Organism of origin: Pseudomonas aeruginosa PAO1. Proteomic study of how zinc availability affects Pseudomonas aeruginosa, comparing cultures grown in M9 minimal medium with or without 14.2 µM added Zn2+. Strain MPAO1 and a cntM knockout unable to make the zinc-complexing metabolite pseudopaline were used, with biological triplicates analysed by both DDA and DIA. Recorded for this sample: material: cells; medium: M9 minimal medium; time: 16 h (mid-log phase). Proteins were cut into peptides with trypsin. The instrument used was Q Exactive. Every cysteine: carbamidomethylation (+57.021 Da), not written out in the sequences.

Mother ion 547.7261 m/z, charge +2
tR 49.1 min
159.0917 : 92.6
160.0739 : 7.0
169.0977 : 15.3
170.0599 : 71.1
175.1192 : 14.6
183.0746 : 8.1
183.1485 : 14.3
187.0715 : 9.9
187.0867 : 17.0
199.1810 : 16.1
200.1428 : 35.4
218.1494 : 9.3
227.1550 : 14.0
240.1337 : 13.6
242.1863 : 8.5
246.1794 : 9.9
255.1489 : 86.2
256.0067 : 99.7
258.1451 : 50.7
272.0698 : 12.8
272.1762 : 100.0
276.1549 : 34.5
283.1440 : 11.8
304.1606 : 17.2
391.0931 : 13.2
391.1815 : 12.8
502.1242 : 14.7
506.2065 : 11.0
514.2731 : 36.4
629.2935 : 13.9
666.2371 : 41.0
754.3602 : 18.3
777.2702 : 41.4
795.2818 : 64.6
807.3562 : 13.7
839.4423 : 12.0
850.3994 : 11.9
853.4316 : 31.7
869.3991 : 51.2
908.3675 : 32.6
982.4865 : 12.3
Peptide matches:
1. WIECDDEK	almost certain, 99%
Mods: only the fixed ones
Elemental formula: C46H67N11O18S
Theoretical neutral mass: 1093.4386 Da
Error: -0.9 ppm
Matched intensity: 41%
Protein match: Peptide chain release factor 3 (prfC, Q9HXB0)
Species: Pseudomonas aeruginosa
Measured neutral mass: 1093.438 Da
Order not fixed by the main ion series: E7-K8
Interpreted peaks:
- 159.09: immonium W
- 258.15: y2-18
- 272.18: a2
- 276.15: y2
- 391.09: internal CDD
- 391.18: y3
- 506.21: y4
- 666.24: y5
- 777.27: y6-18
- 795.28: y6
- 908.37: y7